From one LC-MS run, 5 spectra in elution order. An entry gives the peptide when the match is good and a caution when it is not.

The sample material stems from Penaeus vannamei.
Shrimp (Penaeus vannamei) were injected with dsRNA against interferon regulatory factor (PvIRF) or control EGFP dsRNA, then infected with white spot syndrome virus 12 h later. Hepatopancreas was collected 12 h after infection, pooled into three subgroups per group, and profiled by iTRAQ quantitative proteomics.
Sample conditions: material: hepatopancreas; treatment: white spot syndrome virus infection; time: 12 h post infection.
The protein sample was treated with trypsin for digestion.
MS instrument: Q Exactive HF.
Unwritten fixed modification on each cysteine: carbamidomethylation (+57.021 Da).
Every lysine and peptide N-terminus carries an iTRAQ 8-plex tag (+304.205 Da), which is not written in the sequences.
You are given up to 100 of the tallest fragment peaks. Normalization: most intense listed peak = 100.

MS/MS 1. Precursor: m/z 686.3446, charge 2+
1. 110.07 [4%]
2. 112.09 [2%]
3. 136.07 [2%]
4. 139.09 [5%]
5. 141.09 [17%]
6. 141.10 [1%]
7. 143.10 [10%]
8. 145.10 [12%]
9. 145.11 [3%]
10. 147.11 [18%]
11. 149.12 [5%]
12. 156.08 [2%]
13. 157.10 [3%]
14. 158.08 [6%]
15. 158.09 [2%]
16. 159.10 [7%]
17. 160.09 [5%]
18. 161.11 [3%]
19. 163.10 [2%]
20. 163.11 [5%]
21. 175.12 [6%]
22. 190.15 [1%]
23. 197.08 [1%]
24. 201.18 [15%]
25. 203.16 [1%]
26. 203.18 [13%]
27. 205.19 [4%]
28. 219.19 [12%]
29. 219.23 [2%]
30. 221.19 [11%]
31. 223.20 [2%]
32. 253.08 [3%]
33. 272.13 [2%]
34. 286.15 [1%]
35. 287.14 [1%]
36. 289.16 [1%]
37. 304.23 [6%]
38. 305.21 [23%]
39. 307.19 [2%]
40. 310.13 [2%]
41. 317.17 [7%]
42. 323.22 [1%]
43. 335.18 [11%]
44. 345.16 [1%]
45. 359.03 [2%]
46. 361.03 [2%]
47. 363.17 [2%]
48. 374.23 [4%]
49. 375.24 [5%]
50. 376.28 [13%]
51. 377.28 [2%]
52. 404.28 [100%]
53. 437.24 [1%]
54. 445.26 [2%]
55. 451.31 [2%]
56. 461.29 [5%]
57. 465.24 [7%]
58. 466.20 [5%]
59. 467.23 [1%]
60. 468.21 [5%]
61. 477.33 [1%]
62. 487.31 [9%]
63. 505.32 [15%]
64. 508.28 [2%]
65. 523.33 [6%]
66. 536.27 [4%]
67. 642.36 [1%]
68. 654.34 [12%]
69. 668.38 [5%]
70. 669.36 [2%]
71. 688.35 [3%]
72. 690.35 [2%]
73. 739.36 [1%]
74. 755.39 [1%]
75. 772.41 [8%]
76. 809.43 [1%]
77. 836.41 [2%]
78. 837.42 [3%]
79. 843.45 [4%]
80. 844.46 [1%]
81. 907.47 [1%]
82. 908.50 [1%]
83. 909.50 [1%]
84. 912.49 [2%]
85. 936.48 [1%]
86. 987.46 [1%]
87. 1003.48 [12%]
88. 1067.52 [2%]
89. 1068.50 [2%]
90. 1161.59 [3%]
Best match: CAPGFVM[+15.9949]NR, 0.90
Modifications: oxidation on M7 | Theoretical neutral mass: 1370.6742 Da | Bonds covered: 8 of 8 | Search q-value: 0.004 | Organism: Penaeus vannamei | Observed mass: 1370.675 Da
Explained peaks: 112.09 (immonium R-NH3), 158.09 (y1-NH3), 175.12 (y1), 272.13 (y2-NH3), 289.16 (y2), 437.24 (a1), 465.24 (b1), 508.28 (a2), 536.27 (b2), 654.34 (parent-CH4SO 2+), 690.35 (b4), 739.36 (y6), 772.41 (y7-CH4SO), 809.43 (a5), 836.41 (y7), 837.42 (b5), 843.45 (y8-CH4SO), 908.50 (a6), 909.50 (a6 iso1), 936.48 (b6)

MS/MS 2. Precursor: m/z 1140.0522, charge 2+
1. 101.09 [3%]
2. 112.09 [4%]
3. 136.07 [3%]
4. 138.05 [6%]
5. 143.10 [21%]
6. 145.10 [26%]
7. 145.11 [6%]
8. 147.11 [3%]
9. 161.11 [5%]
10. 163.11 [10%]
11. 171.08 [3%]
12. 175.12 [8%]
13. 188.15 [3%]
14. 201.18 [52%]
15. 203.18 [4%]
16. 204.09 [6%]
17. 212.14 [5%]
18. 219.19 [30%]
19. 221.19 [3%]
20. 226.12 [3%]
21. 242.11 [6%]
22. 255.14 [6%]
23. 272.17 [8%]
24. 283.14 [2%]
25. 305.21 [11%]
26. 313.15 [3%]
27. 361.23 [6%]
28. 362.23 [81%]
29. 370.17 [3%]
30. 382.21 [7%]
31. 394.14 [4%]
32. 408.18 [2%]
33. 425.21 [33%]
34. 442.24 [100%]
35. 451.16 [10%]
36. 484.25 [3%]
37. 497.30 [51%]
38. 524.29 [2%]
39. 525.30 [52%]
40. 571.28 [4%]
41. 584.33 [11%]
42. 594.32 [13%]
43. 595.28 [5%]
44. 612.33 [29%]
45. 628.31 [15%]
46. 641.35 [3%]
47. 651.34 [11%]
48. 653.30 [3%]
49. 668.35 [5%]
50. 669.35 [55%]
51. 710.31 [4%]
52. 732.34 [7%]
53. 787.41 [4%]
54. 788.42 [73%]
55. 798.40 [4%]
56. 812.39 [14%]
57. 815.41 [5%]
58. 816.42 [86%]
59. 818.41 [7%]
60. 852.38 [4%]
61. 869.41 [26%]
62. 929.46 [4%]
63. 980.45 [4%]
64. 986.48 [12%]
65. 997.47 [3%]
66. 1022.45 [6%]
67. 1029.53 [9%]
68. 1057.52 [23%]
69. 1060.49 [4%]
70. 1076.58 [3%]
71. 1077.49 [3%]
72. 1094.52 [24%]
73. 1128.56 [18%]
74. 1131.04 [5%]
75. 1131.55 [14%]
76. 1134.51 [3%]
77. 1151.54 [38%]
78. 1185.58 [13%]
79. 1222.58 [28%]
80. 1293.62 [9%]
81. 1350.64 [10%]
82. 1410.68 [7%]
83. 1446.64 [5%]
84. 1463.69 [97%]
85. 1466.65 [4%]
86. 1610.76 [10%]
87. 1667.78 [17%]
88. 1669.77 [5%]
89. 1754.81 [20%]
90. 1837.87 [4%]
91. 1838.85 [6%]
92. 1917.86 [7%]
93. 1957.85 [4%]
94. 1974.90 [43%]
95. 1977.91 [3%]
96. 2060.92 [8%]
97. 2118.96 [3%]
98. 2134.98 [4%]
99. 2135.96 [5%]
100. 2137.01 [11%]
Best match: GYSGFP[+15.9949]GAAGPQGP[+15.9949]AGEP[+15.9949]GPR, 0.75; alternatively another sequence or form, 0.25
Observed mass: 2278.090 Da
Explained peaks: 112.09 (immonium R-NH3), 136.07 (immonium Y), 171.08 (internal P[+15.9949]G), 175.12 (y1), 226.12 (internal PQ), 242.11 (internal P[+15.9949]GA), 255.14 (y2-NH3), 272.17 (y2), 283.14 (internal GPQ), 305.21 (tag ion), 313.15 (internal P[+15.9949]GAA), 362.23 (b1), 370.17 (internal QGP[+15.9949]A), 425.21 (y4-NH3), 442.24 (y4), 497.30 (a2), 525.30 (b2), 571.28 (y5), 584.33 (a3), 594.32 (b3-H2O), 612.33 (b3), 628.31 (y6), 641.35 (a4), 651.34 (b4-H2O), 669.35 (b4), 732.34 (y16 2+), 788.42 (a5), 798.40 (b5-H2O), 812.39 (y8), 816.42 (b5), 852.38 (y9-NH3), 869.41 (y9), 929.46 (b6), 980.45 (y10-NH3), 986.48 (b7), 997.47 (y10), 1029.53 (a8), 1057.52 (b8), 1077.49 (y11-NH3), 1094.52 (y11), 1128.56 (b9), 1131.04 (parent-H2O 2+), 1131.55 (parent-NH3 2+), 1134.51 (y12-NH3), 1151.54 (y12), 1185.58 (b10), 1222.58 (y13), 1293.62 (y14), 1350.64 (y15), 1410.68 (b12), 1446.64 (y16-NH3), 1463.69 (y16), 1610.76 (y17), 1667.78 (y18), 1754.81 (y19), 1837.87 (b17), 1917.86 (y20)

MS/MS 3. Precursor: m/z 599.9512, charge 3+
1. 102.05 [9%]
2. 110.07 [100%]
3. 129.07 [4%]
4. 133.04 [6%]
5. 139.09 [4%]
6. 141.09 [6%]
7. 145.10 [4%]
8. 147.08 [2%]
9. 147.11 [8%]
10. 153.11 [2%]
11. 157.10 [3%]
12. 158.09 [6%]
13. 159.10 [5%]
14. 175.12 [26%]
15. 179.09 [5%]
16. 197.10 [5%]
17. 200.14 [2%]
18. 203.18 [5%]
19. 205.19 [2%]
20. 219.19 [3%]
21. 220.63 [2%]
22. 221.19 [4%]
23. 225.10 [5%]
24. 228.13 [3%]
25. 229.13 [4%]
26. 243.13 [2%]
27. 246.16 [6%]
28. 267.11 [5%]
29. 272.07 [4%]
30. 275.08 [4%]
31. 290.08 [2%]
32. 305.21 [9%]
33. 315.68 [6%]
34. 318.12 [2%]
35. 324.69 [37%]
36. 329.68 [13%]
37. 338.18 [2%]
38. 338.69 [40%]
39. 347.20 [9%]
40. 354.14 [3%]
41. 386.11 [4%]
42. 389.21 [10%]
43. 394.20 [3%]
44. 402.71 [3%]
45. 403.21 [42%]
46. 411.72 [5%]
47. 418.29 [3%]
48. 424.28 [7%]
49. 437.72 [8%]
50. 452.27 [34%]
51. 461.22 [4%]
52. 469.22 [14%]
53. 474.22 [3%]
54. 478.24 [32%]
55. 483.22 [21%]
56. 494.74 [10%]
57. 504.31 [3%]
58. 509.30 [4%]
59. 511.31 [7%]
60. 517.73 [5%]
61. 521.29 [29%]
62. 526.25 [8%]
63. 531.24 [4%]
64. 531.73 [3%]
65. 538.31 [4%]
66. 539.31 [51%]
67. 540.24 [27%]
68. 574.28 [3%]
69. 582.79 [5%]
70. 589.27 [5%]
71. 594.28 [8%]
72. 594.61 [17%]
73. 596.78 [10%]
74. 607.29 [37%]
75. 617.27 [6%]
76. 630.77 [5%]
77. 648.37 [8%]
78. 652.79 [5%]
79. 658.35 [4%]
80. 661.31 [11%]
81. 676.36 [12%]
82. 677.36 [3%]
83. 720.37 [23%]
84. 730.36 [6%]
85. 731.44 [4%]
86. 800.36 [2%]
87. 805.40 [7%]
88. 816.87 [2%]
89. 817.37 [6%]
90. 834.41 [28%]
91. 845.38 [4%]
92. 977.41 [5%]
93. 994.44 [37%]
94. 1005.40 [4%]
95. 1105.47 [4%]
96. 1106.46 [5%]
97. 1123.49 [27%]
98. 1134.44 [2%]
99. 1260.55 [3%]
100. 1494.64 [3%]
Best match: no reliable match
Observed mass: 1796.832 Da

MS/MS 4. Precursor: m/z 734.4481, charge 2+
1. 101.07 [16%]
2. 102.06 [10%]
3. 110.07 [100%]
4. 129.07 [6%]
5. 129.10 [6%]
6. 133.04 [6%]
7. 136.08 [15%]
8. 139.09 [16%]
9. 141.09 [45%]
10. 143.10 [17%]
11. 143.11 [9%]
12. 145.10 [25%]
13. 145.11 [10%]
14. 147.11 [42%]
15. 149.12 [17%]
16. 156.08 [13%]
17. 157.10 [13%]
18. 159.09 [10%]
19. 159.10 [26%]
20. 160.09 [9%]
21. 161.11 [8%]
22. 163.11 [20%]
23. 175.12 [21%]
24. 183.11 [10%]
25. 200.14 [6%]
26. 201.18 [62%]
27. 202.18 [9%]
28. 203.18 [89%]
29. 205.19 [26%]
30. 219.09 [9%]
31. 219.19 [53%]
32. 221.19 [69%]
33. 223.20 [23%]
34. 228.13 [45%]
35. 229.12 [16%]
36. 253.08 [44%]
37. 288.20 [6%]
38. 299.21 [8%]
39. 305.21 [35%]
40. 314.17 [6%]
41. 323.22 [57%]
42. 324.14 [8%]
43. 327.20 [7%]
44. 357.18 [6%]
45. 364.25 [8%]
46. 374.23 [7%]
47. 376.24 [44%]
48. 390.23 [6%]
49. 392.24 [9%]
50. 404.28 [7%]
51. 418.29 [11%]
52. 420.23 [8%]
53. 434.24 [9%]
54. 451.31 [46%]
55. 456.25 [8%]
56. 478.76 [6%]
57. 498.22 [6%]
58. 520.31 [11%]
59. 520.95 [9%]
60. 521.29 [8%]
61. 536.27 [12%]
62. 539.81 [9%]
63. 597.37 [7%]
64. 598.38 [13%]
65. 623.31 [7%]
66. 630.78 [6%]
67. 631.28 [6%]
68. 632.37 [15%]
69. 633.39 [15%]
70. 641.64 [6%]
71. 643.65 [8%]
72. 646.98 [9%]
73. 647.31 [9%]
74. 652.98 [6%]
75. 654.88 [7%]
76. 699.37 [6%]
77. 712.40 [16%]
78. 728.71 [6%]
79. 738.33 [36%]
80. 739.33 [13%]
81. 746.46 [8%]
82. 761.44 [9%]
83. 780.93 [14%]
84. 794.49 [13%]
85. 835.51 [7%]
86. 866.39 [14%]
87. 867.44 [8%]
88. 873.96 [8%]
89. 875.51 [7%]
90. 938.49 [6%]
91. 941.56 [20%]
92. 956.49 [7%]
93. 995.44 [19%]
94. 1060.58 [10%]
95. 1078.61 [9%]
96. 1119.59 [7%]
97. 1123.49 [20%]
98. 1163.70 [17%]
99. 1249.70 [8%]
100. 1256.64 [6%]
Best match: SQLIEAAK, 0.65; alternatively another sequence or form, 0.35
Observed mass: 1466.882 Da
Explained peaks: 101.07 (immonium Q), 102.06 (immonium E), 364.25 (a1), 392.24 (b1), 451.31 (y1), 520.31 (b2), 633.39 (b3), 746.46 (b4), 835.51 (y5), 875.51 (b5)

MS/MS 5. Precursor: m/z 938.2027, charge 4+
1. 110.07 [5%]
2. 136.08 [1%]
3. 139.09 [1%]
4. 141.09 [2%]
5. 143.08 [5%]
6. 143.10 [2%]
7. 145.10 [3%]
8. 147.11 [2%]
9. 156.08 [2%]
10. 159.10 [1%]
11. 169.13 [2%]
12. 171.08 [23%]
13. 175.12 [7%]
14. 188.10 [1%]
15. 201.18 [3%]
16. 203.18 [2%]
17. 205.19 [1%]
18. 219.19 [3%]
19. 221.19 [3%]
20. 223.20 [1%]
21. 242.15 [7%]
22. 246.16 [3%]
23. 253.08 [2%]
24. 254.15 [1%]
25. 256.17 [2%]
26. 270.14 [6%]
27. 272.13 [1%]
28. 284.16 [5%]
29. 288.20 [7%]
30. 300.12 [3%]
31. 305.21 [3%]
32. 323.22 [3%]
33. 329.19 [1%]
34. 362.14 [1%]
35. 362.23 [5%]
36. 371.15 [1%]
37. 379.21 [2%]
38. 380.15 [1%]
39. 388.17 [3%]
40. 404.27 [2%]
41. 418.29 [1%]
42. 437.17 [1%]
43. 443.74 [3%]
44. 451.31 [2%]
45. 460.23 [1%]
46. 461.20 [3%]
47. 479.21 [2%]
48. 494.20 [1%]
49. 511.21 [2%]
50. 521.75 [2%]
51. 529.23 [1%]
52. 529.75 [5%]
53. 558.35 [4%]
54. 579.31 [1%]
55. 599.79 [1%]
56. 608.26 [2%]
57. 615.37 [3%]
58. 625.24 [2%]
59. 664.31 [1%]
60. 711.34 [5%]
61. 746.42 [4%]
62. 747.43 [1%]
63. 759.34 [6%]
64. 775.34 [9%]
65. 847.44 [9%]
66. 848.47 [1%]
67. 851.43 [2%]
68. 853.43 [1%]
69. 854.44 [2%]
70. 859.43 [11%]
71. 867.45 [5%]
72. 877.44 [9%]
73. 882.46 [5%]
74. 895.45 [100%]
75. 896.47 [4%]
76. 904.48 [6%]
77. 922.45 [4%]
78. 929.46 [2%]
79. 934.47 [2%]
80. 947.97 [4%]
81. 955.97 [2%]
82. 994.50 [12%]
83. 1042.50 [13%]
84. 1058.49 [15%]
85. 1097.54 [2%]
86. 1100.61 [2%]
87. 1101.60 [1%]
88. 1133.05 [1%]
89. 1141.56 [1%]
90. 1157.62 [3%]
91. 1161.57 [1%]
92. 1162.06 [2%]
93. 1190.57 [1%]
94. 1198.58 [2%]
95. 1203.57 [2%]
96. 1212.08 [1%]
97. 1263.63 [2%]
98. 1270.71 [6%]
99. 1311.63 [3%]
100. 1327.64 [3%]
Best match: GPVGMTGPVGLP[+15.9949]GHEGM[+15.9949]P[+15.9949]GEAGTP[+15.9949]GVP[+15.9949]GLP[+15.9949]GEMGPR, 0.35; alternatively GPVGMTGPVGLP[+15.9949]GHEGMP[+15.9949]GEAGTP[+15.9949]GVP[+15.9949]GLP[+15.9949]GEM[+15.9949]GPR, 0.25; alternatively another sequence or form, 0.40
Same sequence; the site is what is uncertain.
Observed mass: 3748.782 Da
Explained peaks (top candidate): 110.07 (immonium H), 175.12 (y1), 329.19 (y3), 362.23 (b1), 460.23 (y4), 521.75 (y10 2+), 558.35 (b3), 599.79 (y12 2+), 615.37 (b4), 746.42 (b5), 759.34 (y7), 882.46 (b16 2+), 904.48 (b7), 929.46 (y9), 955.97 (b17 2+), 1042.50 (y10), 1100.61 (b9), 1141.56 (y11), 1157.62 (b10), 1198.58 (y12), 1270.71 (b11), 1311.63 (y13)